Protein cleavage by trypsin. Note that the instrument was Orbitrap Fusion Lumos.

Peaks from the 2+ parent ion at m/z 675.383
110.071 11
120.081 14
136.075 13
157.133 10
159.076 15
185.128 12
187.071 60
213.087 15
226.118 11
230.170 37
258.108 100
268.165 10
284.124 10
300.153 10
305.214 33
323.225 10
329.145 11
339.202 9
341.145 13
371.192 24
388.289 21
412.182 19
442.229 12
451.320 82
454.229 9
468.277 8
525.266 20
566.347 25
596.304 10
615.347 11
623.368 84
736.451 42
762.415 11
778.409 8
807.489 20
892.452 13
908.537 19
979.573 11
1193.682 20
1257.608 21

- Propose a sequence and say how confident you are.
  #1 DAALATALGDK[+304.2071] (prob. 99%)

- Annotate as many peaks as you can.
    157.133 internal AL-CO
  159.076 a(2)
  185.128 internal AL
  187.071 b(2)
  258.108 b(3)
  305.214 intact tag
  371.192 b(4)
  442.229 b(5)
  451.320 y(1)
  525.266 b(6)-H2O
  566.347 y(2)
  596.304 b(7)-H2O
  623.368 y(3)
  736.451 y(4)
  807.489 y(5)
  908.537 y(6)
  979.573 y(7)